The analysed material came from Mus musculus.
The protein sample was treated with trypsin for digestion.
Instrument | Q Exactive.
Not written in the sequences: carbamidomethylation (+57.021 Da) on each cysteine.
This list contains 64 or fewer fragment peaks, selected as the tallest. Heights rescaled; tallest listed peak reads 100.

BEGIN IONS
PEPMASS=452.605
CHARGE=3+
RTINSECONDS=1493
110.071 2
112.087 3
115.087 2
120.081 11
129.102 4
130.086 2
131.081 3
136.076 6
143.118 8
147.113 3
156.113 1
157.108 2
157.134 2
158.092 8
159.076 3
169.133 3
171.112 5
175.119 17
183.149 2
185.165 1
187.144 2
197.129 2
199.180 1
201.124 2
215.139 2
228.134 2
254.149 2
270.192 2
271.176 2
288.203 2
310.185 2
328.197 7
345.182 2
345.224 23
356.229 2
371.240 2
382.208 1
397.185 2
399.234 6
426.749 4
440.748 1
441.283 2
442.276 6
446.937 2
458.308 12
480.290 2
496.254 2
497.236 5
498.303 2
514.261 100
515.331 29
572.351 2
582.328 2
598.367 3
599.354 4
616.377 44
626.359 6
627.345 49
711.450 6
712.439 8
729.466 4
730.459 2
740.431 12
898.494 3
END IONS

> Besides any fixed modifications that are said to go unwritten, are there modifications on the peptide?
None to report.

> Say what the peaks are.
y1 +R (175.119); y2 +L (288.203); y3 +G (345.224); y4 +L (458.308); y5 +G (515.331); y6 +T (616.377); y7 +L (729.466); b2 +RL (270.192); b3 +E (399.234); b4 +D (514.261); b5 +I (627.345); b6 +L (740.431); b8 +TG (898.494); y1-H2O (157.108); y1-NH3 (158.092); y2-NH3 (271.176); y3-NH3 (328.197); y4-NH3 (441.283); y5-NH3 (498.303); y6-H2O (598.367); y6-NH3 (599.354); y7-H2O (711.450); y7-NH3 (712.439); y7-H2O++ (356.229); b3-NH3 (382.208); b4-H2O (496.254); b4-NH3 (497.236); b8-H2O++ (440.748); a3 (371.240); TG-CO internal (131.081); GL-CO internal (143.118); TG internal (159.076); GL internal (171.112); LT-CO internal (187.144); LT-H2O internal (197.129); LT internal (215.139); GLG internal (228.134); Imm-R-NH3 (112.087)

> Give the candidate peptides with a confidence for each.
RLEDILTGLGLR
Est. probability: 99%

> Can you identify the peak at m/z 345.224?
m/z 345.224 is due to y3, that is, the last 3 residues (GLR), charge 1+.

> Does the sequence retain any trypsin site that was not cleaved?
Cleavage did not occur after R1; the total is 1.

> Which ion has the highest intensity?
The peak at m/z 514.261 comes from b4, that is, the first 4 residues (RLED), charge 1+.

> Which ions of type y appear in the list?
y1, y2, y3, y4, y5, y6 and y7.